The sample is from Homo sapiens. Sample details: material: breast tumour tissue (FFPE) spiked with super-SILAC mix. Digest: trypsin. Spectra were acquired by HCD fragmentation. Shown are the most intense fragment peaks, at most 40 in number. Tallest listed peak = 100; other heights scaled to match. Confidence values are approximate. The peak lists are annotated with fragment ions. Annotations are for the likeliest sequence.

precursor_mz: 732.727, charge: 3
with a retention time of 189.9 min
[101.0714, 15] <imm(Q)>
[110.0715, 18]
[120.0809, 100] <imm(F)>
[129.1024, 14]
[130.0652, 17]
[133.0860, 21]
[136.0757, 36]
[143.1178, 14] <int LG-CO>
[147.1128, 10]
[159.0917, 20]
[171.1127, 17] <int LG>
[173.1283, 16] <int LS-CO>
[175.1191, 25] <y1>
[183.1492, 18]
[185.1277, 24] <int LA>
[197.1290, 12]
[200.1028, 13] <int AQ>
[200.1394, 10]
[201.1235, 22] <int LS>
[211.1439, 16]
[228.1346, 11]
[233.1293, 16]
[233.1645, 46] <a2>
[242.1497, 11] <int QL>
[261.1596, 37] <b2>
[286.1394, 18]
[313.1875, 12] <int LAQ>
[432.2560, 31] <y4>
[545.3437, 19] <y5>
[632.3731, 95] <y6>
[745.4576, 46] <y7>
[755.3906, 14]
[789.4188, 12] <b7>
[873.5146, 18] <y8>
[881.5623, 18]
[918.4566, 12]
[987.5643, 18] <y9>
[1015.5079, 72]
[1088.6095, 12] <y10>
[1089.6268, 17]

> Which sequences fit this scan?
FLAQLSEFATTNQISLGSLR
Reliability: secure, 99%
Alternative assignments: n/a

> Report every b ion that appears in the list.
b2 and b7.

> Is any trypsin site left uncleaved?
None.

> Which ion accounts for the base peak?
m/z 120.0809 is assigned as imm(F), that is, the immonium ion of phenylalanine.